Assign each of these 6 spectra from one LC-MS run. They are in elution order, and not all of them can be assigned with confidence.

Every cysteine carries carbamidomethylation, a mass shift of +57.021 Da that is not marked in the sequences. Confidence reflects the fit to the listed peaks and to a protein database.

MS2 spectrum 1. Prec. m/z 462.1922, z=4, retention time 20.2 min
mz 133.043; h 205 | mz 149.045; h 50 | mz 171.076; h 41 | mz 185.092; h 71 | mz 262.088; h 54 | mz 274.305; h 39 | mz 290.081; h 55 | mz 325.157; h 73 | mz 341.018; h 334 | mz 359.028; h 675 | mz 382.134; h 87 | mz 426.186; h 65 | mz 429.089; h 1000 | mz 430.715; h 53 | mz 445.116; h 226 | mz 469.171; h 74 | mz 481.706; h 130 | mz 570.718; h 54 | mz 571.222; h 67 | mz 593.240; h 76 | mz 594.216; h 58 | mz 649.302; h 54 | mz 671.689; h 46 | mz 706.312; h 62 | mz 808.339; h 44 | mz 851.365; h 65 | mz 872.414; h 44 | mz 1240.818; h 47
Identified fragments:
- 133.043: imm C(cam)
- 325.157: y5^2+
- 382.134: b3
- 426.186: y7^2+
- 481.706: y8-H2O^2+
- 570.718: y9^2+
- 571.222: y9^2+ isotope
- 649.302: y5
- 706.312: b6
- 851.365: y7
Call: DEHPNLCESDADCRK (prob. 0.90)
Matched intensity: 22% | Backbone bonds with an ion: 4 of 14

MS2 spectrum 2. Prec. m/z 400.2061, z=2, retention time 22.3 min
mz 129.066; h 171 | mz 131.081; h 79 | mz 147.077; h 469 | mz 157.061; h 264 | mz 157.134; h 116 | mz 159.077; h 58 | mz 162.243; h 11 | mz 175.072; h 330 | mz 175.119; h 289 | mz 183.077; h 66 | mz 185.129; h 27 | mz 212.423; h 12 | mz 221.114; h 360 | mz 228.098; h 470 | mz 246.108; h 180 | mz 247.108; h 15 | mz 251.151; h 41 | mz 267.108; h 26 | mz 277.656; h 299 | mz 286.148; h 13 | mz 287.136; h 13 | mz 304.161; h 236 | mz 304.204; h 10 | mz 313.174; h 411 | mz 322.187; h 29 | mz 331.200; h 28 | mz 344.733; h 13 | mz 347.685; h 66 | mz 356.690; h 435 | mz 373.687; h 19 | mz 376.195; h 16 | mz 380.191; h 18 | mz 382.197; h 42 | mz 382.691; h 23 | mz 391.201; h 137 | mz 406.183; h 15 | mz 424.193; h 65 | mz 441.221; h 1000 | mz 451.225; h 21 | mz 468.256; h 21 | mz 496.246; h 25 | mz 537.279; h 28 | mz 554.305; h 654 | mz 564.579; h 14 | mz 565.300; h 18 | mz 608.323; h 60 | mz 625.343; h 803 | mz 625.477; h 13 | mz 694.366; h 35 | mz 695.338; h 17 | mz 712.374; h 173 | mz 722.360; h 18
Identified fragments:
- 131.081: int. SA-CO
- 147.077: a2
- 157.061: b2-H2O
- 157.134: int. AL-CO
- 159.077: int. SA
- 175.072: b2
- 175.119: y1
- 185.129: int. AL
- 228.098: b3-H2O
- 246.108: b3
- 251.151: int. LH
- 267.108: int. HE
- 277.656: y4^2+
- 286.148: y2-H2O
- 287.136: y2-NH3
- 304.161: y2
- 313.174: y5^2+
- 322.187: int. ALH
- 347.685: y6-H2O^2+
- 356.690: y6^2+
- 380.191: int. LHE
- 391.201: prec-H2O^2+
- 424.193: y3-NH3
- 441.221: y3
- 468.256: a5
- 496.246: b5
- 537.279: y4-NH3
- 554.305: y4
- 625.343: y5
- 694.366: y6-H2O
- 712.374: y6
Call: SSALHER (prob. 0.99)
Matched intensity: 88% | Backbone bonds with an ion: 6 of 6

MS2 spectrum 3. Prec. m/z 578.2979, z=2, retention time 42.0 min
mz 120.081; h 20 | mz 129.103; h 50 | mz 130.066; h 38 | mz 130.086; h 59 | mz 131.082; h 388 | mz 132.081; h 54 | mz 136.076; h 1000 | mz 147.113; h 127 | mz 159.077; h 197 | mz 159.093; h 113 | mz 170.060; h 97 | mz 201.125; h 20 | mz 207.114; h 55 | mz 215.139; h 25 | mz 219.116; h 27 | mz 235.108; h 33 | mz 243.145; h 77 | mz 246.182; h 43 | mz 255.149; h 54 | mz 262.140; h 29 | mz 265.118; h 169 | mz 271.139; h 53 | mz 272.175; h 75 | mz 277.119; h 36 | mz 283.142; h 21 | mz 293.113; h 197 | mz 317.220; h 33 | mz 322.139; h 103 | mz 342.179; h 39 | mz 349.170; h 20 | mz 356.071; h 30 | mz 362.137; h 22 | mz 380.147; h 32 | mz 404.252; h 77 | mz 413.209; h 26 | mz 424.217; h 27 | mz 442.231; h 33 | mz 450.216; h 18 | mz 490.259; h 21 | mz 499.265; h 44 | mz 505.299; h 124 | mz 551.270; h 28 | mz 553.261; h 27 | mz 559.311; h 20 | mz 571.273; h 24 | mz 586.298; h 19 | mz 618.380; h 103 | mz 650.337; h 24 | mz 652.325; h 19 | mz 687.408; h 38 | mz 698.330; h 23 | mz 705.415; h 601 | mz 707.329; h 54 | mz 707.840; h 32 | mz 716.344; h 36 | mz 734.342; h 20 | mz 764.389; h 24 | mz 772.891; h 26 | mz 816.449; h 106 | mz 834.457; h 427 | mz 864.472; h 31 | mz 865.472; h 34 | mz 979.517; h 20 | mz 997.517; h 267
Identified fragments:
- 129.103: y1-H2O
- 130.086: y1-NH3
- 131.082: a2
- 136.076: imm Y
- 147.113: y1
- 159.077: b2
- 201.125: int. SL
- 207.114: int. AY-CO
- 215.139: int. LT
- 235.108: int. AY
- 246.182: y2
- 265.118: int. YE-CO
- 293.113: int. YE
- 317.220: y3
- 322.139: b3
- 362.137: int. YES-H2O
- 380.147: int. YES
- 404.252: y4
- 490.259: y9-H2O^2+
- 499.265: y9^2+
- 505.299: y5
- 618.380: y6
- 687.408: y7-H2O
- 705.415: y7
- 734.342: b7-H2O
- 816.449: y8-H2O
- 834.457: y8
- 979.517: y9-H2O
- 997.517: y9
Call: SAYESLTSAVK (prob. 0.99)
Matched intensity: 77% | Backbone bonds with an ion: 9 of 10 | Protein: glucan 1,4-alpha-glucosidase (AO090003000321, Q2ULP9) | Protein's organism: Aspergillus oryzae

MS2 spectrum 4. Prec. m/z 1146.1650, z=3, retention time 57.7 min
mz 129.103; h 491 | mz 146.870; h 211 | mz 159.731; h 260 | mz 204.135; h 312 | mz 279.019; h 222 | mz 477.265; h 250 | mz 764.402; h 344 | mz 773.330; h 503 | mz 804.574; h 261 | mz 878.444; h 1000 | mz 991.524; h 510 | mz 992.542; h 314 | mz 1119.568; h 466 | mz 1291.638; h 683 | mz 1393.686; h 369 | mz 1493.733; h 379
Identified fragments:
- 129.103: y1-H2O
- 204.135: y2
- 477.265: y5
- 764.402: y7
- 773.330: b7
- 878.444: y9
- 991.524: y10
- 1119.568: y12
- 1291.638: y14
- 1493.733: y16
Call: ESGCKPNPGM(ox)GSNFNSDFTTGDGALGGWTTTAGK isolated at M+1 (prob. 0.60) or ESGCKPNP(ox)GMGSNFNSDFTTGDGALGGWTTTAGK isolated at M+1 (prob. 0.15) or ESGCKPNPGM(ox)GSNFN(deam)SDFTTGDGALGGWTTTAGK (prob. 0.05) or ESGCKPNPGM(ox)GSN(deam)FNSDFTTGDGALGGWTTTAGK (prob. 0.05)
Protein: Crh-like protein (AO090005001090, Q2UQV1) | Protein's organism: Aspergillus oryzae

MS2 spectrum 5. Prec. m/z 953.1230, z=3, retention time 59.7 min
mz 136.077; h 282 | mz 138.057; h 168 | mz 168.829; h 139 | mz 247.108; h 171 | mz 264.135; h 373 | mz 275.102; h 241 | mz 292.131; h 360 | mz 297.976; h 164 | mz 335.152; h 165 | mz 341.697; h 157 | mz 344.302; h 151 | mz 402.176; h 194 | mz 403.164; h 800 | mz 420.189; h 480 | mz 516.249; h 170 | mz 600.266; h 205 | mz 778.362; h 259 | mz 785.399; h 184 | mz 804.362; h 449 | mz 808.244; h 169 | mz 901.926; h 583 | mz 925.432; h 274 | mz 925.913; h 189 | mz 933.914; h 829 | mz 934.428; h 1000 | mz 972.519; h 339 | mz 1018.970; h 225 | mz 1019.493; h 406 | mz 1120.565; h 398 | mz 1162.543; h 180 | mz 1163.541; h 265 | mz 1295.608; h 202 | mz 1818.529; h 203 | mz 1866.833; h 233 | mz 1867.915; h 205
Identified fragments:
- 136.077: imm Y
- 264.135: a2
- 275.102: b2-NH3
- 292.131: b2
- 335.152: y2
- 402.176: b3-H2O
- 403.164: b3-NH3
- 420.189: b3
- 516.249: b4-NH3
- 600.266: y4
- 804.362: y6
- 901.926: y15-CH4SO^2+
- 933.914: y15^2+
- 972.519: b9-H2O
- 1018.970: y17^2+
- 1162.543: y20^2+
- 1295.608: y10
- 1866.833: y15
Call: QYQLSTVGLPAM(ox)QQYNTLGFHQCR isolated at M+1 (prob. 0.90)
Matched intensity: 58% | Backbone bonds with an ion: 9 of 23 | Protein: Alpha-glucosidase (agdA, Q12558) | Protein's organism: Aspergillus oryzae

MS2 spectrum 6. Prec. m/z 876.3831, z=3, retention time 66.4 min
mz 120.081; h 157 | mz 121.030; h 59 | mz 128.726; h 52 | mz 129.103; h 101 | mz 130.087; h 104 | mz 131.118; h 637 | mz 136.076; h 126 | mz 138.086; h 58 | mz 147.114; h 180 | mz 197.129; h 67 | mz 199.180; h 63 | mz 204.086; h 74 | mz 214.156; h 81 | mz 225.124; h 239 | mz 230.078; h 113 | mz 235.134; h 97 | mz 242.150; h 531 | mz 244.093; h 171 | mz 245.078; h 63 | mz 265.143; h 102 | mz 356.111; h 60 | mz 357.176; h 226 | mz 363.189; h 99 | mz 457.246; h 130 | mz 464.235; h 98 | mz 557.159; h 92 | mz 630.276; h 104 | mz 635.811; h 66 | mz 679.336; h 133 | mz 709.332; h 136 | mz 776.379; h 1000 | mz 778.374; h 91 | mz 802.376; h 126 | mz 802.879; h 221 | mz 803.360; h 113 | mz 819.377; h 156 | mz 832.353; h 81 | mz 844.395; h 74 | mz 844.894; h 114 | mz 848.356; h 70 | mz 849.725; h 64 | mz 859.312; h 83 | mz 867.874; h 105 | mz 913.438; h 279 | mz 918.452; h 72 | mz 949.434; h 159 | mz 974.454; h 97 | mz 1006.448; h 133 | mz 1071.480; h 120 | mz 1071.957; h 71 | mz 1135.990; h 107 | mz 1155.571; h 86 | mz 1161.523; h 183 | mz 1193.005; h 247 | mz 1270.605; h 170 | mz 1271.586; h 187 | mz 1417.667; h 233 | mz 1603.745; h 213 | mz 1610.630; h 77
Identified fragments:
- 120.081: imm F
- 129.103: y1-H2O
- 130.087: y1-NH3
- 147.114: y1
- 214.156: a2
- 225.124: b2-NH3
- 242.150: b2
- 244.093: int. QD
- 245.078: int. DE
- 357.176: b3
- 363.189: y3
- 464.235: y4
- 630.276: int. PSQTTD
- 635.811: y11^2+
- 679.336: y6
- 709.332: y12^2+
- 776.379: y7
- 802.376: y13^2+
- 802.879: y13^2+ isotope
- 913.438: y8
- 949.434: y15^2+
- 974.454: y16-CH4SO^2+
- 1006.448: y16^2+
- 1155.571: y10
- 1193.005: y19^2+
- 1270.605: y11
- 1417.667: y12
- 1603.745: y13
Call: LQDEENFM(ox)WFDELHPSQTTDK isolated at M+1 (prob. 0.98)
Matched intensity: 61% | Backbone bonds with an ion: 14 of 20 | Protein: DNA, SC111 (AO090701000315, Q2U8S1) | Protein's organism: Aspergillus oryzae

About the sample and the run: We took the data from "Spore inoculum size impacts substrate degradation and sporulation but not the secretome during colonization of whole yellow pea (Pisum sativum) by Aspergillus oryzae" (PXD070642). The study's record names Lathyrus oleraceus and Aspergillus oryzae RIB40. Digestion was done with trypsin. The peptides were measured on Orbitrap Exploris 480.